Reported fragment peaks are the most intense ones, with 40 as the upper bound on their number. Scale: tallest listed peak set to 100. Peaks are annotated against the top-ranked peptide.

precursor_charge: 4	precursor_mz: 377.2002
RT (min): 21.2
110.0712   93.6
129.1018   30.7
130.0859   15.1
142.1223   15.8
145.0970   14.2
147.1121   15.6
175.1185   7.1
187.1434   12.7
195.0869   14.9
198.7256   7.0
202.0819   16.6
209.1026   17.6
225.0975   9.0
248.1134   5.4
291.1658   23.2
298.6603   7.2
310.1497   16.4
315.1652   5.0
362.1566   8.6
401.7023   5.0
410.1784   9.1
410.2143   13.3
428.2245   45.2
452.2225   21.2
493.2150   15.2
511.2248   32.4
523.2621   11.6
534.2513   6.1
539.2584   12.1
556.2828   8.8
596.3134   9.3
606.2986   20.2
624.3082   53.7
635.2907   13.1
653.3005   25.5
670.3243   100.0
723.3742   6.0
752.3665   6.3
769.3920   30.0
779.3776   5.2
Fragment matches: 147.11: y1; 291.17: y3; 428.22: y4; 556.28: y5; 670.32: y6; 769.39: y7; 624.31: b6; 129.10: y1-H2O; 130.09: y1-NH3; 410.21: y4-H2O; 539.26: y5-NH3; 653.30: y6-NH3; 752.37: y7-NH3; 606.30: b6-H2O; 187.14: a2; 596.31: a6; 195.09: int HG; 202.08: int SN; 209.10: int AH; 225.10: int HS; 310.15: int TAH; 315.17: int SNL; 410.18: int AHSN; 452.22: int HSNL; 110.07: Imm-H
Candidate: LTAHSNLVNQHGSK
Estimated probability: 99%
PTMs: none; Molecular formula: C63H104N22O21; Cleavages seen: 7 of 13; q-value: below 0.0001; Protein match: Erythrocyte membrane protein, putative (A0A5K4F7L8); Position in protein: 643-656; Observed mass: 1504.772 Da; Order taken from the database: L1-N6, G12-S13

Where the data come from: The sample derives from Schistosoma mansoni. The protease here was trypsin. MS instrument: Q Exactive HF.